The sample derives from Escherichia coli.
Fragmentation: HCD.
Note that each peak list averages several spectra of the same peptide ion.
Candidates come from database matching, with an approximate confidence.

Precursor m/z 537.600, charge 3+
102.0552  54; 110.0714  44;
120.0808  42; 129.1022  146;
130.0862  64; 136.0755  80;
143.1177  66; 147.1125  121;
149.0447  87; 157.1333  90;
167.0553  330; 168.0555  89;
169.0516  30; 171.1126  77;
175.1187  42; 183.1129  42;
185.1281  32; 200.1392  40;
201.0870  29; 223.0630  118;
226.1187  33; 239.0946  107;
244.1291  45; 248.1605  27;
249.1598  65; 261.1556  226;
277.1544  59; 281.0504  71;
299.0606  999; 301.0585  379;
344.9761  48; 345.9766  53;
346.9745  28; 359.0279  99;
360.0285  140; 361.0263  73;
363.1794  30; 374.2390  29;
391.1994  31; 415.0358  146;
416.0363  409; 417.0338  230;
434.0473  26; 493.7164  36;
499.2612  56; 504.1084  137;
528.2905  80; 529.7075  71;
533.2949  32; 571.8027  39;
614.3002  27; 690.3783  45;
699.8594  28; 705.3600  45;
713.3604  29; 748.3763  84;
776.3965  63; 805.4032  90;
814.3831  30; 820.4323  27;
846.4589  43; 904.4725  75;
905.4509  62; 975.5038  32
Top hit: N(+0.98)PDKHLEAGC(+57.02)DLLK, probability 0.90
PTMs: deamidation on N1 and carbamidomethylation on C10 | Chemical formula: C68H111N19O24S | Theoretical neutral mass: 1609.7770 Da | Matched intensity: 13% | Bond coverage: 6 of 13 | Protein match: Beta sliding clamp (dnaN, P0A988)
Peak identities:
102.0552  54 <immonium E>; 110.0714  44 <immonium H>;
120.0808  42 <?>; 129.1022  146 <y1-H2O>;
130.0862  64 <y1-NH3>; 136.0755  80 <?>;
143.1177  66 <?>; 147.1125  121 <y1>;
149.0447  87 <?>; 157.1333  90 <?>;
167.0553  330 <?>; 168.0555  89 <?>;
169.0516  30 <?>; 171.1126  77 <?>;
175.1187  42 <?>; 183.1129  42 <?>;
185.1281  32 <?>; 200.1392  40 <?>;
201.0870  29 <?>; 223.0630  118 <?>;
226.1187  33 <?>; 239.0946  107 <?>;
244.1291  45 <?>; 248.1605  27 <?>;
249.1598  65 <?>; 261.1556  226 <?>;
277.1544  59 <?>; 281.0504  71 <?>;
299.0606  999 <?>; 301.0585  379 <?>;
344.9761  48 <?>; 345.9766  53 <?>;
346.9745  28 <?>; 359.0279  99 <?>;
360.0285  140 <?>; 361.0263  73 <?>;
363.1794  30 <?>; 374.2390  29 <?>;
391.1994  31 <?>; 415.0358  146 <?>;
416.0363  409 <?>; 417.0338  230 <?>;
434.0473  26 <?>; 493.7164  36 <?>;
499.2612  56 <y13 3+>; 504.1084  137 <?>;
528.2905  80 <?>; 529.7075  71 <?>;
533.2949  32 <?>; 571.8027  39 <?>;
614.3002  27 <?>; 690.3783  45 <?>;
699.8594  28 <y12 2+>; 705.3600  45 <y6>;
713.3604  29 <?>; 748.3763  84 <y13 2+>;
776.3965  63 <y7>; 805.4032  90 <?>;
814.3831  30 <?>; 820.4323  27 <?>;
846.4589  43 <?>; 904.4725  75 <?>;
905.4509  62 <y8>; 975.5038  32 <?>